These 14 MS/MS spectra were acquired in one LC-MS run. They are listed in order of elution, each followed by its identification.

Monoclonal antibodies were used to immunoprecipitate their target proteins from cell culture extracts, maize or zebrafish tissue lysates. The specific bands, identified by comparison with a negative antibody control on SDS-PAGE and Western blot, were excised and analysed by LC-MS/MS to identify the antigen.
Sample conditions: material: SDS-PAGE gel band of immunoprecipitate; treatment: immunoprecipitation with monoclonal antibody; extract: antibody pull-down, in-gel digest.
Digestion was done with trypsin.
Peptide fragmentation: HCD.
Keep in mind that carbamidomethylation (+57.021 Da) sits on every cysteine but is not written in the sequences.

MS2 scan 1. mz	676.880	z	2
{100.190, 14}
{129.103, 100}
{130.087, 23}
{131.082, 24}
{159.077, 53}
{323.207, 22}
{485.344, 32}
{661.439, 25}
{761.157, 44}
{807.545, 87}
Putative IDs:
- SAEGSNPPKPLKK 90%
Fragment ions:
y4: 485.344
y7: 807.545
b2: 159.077
y1-H2O: 129.103
y1-NH3: 130.087
a2: 131.082
int. PPK: 323.207
int. PPKPLK: 661.439

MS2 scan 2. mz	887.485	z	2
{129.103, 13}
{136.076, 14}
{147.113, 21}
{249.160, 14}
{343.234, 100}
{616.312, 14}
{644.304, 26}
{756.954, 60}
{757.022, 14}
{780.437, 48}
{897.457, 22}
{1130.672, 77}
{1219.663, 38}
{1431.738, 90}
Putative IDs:
- YLETHPRPPKPDPVK 90%
Fragment ions:
y1: 147.113
y3: 343.234
y10: 1130.672
b5: 644.304
b7: 897.457
b10: 1219.663
b12: 1431.738
y1-H2O: 129.103
a2: 249.160
a5: 616.312
immonium Y: 136.076

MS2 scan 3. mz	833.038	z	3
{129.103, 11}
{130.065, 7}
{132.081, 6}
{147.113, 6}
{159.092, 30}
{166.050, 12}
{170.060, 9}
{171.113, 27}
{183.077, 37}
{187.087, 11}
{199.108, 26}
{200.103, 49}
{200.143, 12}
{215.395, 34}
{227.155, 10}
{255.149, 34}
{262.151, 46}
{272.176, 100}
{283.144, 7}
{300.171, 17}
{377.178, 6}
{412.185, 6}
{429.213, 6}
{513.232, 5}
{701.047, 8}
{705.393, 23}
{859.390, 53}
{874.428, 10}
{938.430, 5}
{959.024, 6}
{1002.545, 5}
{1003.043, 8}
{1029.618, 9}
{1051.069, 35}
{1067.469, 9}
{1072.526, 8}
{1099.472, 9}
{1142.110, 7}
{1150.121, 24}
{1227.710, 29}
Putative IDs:
- WIEETTAQQEM[Oxidation]M[Oxidation]KPGQAEDSR 90%
Fragment ions:
y2: 262.151
y3: 377.178
y8: 859.390
y19++: 1099.472
b2: 300.171
b3: 429.213
y19-CH4SO++: 1067.469
a2: 272.176
immonium W: 159.092

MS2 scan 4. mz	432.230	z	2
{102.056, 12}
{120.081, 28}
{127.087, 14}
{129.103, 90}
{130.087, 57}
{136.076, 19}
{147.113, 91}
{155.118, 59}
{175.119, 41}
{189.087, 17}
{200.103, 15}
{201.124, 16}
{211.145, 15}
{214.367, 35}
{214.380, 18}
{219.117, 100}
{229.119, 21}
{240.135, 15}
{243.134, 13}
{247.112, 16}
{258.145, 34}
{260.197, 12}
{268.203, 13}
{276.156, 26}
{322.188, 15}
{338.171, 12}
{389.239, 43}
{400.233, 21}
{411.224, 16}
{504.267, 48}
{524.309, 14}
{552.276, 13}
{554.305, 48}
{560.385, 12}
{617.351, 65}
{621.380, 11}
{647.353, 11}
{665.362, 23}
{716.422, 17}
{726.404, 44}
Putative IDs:
- M[Oxidation]VIDLEK 99%
Fragment ions:
y1: 147.113
y2: 276.156
y3: 389.239
y4: 504.267
y5: 617.351
y6: 716.422
b2: 247.112
y1-H2O: 129.103
y1-NH3: 130.087
y2-H2O: 258.145
b4-CH4SO: 411.224
b5-CH4SO: 524.309
a2: 219.117
precursor-CH4SO++: 400.233
int. ID-CO: 201.124
int. ID: 229.119
int. LE: 243.134
immonium E: 102.056

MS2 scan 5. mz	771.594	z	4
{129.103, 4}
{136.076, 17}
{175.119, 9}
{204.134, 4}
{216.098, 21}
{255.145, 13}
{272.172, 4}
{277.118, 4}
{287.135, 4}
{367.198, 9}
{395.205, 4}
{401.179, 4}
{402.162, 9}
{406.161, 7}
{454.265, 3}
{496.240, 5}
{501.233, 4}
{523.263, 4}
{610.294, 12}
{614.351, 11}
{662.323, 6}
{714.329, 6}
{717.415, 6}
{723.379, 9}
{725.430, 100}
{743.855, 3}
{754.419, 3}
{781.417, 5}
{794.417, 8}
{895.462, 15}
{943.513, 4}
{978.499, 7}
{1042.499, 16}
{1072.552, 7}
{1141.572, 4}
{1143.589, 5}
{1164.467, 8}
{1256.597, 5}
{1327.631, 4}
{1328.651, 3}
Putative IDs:
- KVCYYYDGDVGNYYYGQGHPM[Oxidation]KPHR 90%
Fragment ions:
y1: 175.119
y6: 781.417
y11++: 662.323
y12++: 743.855
y12+++: 496.240
b5: 714.329
b9: 1164.467
y6-CH4SO: 717.415
immonium Y: 136.076
Likely also present: NTNAAEESLPEIQK, charge 2, m/z 772.38; its peaks: b2 216.098, b4 401.179, y5 614.351, y8 943.513, y9 1072.552, y10 1143.589

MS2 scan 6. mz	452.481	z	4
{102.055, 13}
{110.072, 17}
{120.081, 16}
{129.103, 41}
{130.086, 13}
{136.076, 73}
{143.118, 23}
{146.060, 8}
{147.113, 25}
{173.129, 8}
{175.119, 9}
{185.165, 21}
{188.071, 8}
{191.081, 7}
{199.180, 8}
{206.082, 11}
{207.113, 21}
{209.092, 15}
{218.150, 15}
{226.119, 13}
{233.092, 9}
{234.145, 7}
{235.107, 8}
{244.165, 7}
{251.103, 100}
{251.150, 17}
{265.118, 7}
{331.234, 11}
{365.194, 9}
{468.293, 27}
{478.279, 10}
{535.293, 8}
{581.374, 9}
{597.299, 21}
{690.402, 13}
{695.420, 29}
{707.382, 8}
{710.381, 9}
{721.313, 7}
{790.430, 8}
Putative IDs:
- DYNKYEEGINIHLAK 90%
Fragment ions:
y1: 147.113
y2: 218.150
y3: 331.234
y4: 468.293
y5: 581.374
y6: 695.420
y1-H2O: 129.103
y1-NH3: 130.086
a2: 251.103
int. IH: 251.150
int. NIH: 365.194
int. INIH: 478.279
immonium E: 102.055
immonium H: 110.072
immonium Y: 136.076

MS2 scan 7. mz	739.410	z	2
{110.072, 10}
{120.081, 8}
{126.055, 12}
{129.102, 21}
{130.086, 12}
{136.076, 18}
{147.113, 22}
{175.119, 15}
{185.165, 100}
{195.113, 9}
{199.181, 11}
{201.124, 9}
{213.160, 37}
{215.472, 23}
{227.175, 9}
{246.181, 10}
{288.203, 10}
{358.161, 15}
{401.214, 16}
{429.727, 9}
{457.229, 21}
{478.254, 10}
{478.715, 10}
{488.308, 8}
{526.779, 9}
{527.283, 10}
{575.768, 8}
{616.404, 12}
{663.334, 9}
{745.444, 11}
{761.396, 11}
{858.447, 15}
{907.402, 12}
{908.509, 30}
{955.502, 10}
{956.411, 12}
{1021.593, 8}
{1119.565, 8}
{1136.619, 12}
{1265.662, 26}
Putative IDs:
- VIEDIYEKEIVK 99%
Fragment ions:
y1: 147.113
y2: 246.181
y4: 488.308
y5: 616.404
y6: 745.444
y7: 908.509
y8: 1021.593
y9: 1136.619
y10: 1265.662
b2: 213.160
b4: 457.229
b9: 1119.565
y1-H2O: 129.102
y1-NH3: 130.086
a2: 185.165
int. IED: 358.161
immonium Y: 136.076

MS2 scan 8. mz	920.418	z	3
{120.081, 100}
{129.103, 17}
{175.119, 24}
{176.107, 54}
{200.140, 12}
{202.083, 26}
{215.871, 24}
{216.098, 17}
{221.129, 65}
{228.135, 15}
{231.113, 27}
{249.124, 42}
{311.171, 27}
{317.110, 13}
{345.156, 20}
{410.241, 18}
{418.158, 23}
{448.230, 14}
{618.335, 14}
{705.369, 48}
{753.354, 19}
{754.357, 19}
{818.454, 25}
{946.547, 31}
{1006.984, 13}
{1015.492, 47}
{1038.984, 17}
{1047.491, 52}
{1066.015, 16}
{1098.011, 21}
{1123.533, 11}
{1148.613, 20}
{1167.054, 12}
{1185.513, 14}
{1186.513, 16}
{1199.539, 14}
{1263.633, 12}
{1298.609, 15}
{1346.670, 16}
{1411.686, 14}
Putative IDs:
- FTNSDTPTSFNHM[Oxidation]DSDKLSGLWSR 90%
Fragment ions:
y1: 175.119
y3: 448.230
y5: 618.335
y6: 705.369
y7: 818.454
y8: 946.547
y10: 1148.613
y11: 1263.633
y18++: 1047.491
y19++: 1098.011
b2: 249.124
y12-CH4SO: 1346.670
y18-CH4SO++: 1015.492
y18-NH3++: 1038.984
y19-CH4SO++: 1066.015
b2-H2O: 231.113
b3-H2O: 345.156
a2: 221.129
int. NS: 202.083
int. TN: 216.098
int. NSD: 317.110
int. TNSD: 418.158
immonium F: 120.081

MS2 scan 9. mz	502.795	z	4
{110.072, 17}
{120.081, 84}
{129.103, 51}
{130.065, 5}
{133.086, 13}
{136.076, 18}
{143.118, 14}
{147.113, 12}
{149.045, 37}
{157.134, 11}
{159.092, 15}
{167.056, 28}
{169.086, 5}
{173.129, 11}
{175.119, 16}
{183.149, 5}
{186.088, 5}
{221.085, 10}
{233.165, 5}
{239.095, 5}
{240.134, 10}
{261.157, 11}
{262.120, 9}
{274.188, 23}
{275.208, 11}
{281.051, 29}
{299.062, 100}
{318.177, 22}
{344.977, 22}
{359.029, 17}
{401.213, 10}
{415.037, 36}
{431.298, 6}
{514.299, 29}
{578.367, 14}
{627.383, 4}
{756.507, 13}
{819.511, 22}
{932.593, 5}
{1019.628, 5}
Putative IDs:
- SKANIIFNTSLGAIFGVKK 99%
Fragment ions:
y1: 147.113
y2: 275.208
y4: 431.298
y5: 578.367
y8: 819.511
y9: 932.593
y10: 1019.628
b4: 401.213
b5: 514.299
b6: 627.383
y1-H2O: 129.103
immonium F: 120.081

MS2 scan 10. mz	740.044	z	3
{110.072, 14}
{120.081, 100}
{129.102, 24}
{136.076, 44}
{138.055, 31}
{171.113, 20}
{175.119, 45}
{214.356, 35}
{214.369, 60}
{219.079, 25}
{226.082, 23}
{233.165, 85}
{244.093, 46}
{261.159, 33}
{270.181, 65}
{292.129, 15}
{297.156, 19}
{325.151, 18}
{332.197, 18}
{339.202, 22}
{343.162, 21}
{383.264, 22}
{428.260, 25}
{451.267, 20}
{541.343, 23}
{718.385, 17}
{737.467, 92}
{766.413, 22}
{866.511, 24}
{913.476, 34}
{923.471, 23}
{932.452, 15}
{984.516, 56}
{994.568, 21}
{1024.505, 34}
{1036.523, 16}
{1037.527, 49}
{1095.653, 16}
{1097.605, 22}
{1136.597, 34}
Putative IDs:
- FLAM[Oxidation]VFQDLLTNKDDYLR 90%
Fragment ions:
y1: 175.119
y3: 451.267
y8: 1024.505
b2: 261.159
b3: 332.197
a2: 233.165
immonium F: 120.081
immonium Y: 136.076

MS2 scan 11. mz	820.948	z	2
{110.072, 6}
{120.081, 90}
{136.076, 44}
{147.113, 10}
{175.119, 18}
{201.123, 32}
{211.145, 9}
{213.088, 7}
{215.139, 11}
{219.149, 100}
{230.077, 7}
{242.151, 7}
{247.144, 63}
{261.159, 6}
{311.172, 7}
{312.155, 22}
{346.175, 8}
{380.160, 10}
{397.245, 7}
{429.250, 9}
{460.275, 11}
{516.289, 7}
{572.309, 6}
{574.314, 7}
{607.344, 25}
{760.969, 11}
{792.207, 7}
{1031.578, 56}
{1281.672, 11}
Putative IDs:
- FVLSYPDVIFLAEK 90%
Fragment ions:
y1: 147.113
y4: 460.275
y5: 607.344
y9: 1031.578
y9++: 516.289
y11: 1281.672
b2: 247.144
b4-H2O: 429.250
a2: 219.149
int. LS: 201.123
int. PD: 213.088
int. IF: 261.159
int. PDV: 312.155
int. PDVIF: 572.309
immonium F: 120.081
immonium Y: 136.076

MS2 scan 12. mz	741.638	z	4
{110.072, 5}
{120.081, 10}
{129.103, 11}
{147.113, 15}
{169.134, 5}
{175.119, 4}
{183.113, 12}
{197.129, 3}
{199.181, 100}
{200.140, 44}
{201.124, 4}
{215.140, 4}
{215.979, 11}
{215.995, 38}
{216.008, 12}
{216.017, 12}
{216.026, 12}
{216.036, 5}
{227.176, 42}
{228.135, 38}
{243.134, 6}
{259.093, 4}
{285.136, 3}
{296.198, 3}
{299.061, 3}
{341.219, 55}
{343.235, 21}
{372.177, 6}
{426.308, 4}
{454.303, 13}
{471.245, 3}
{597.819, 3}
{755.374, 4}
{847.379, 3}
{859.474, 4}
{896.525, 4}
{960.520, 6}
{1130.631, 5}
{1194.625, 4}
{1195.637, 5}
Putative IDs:
- LINLLEEVFHLM[Oxidation]ETAPHTM[Oxidation]IQQPVK 90%
Fragment ions:
y1: 147.113
y3: 343.235
y7: 859.474
y8: 960.520
y10: 1194.625
y10++: 597.819
b2: 227.176
b3: 341.219
b4: 454.303
y1-H2O: 129.103
y8-CH4SO: 896.525
y10-CH4SO: 1130.631
a2: 199.181
a4: 426.308
int. PV-CO: 169.134
int. PV: 197.129
int. IN-CO: 200.140
int. LE-CO: 215.140
int. IN: 228.135
int. LE: 243.134
int. EE: 259.093
int. FH: 285.136
int. LEE: 372.177
int. LEEV: 471.245
immonium H: 110.072
immonium F: 120.081
y10 M+1: 1195.637

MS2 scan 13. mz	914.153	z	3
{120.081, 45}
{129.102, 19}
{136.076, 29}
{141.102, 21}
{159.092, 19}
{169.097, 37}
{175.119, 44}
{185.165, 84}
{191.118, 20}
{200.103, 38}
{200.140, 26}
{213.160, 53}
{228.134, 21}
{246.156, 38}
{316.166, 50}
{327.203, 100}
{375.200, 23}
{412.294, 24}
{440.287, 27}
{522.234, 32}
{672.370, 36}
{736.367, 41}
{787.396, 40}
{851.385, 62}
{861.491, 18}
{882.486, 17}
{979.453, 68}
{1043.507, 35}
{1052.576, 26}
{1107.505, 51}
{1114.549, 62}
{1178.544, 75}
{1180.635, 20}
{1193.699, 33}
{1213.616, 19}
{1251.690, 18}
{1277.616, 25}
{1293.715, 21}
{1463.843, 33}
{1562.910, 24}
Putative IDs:
- LVNLYGLLHGLQAAVAQQDTLM[Oxidation]EAR 99%
Fragment ions:
y1: 175.119
y2: 246.156
y3: 375.200
y4: 522.234
y6: 736.367
y8: 979.453
y9: 1107.505
y10: 1178.544
y11: 1277.616
b2: 213.160
b3: 327.203
b4: 440.287
b11: 1193.699
b14: 1463.843
b15: 1562.910
y6-CH4SO: 672.370
y7-CH4SO: 787.396
y9-CH4SO: 1043.507
y10-CH4SO: 1114.549
y11-CH4SO: 1213.616
a2: 185.165
a4: 412.294
int. QA: 200.103
int. NL-CO: 200.140
int. NL: 228.134
immonium Y: 136.076

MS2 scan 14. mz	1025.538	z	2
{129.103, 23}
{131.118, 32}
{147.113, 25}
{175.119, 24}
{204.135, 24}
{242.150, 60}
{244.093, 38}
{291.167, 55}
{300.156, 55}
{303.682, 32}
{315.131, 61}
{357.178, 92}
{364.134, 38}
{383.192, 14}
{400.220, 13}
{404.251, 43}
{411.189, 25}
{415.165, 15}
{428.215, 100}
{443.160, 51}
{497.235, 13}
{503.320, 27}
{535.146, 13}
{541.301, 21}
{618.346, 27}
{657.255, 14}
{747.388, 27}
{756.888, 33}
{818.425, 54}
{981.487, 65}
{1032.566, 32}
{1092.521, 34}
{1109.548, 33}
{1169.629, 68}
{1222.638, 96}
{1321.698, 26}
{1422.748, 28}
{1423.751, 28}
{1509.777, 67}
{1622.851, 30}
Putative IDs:
- IQDALSTVLQYAEDVLSGK 99%
Fragment ions:
y1: 147.113
y2: 204.135
y3: 291.167
y4: 404.251
y5: 503.320
y6: 618.346
y7: 747.388
y8: 818.425
y9: 981.487
y10: 1109.548
y11: 1222.638
y12: 1321.698
y13: 1422.748
y14: 1509.777
y15: 1622.851
b2: 242.150
b3: 357.178
b4: 428.215
b5: 541.301
y1-H2O: 129.103
y10-NH3: 1092.521
b4-NH3: 411.189
a4: 400.220
int. QD: 244.093
int. DAL: 300.156
int. QDA: 315.131
y13 M+1: 1423.751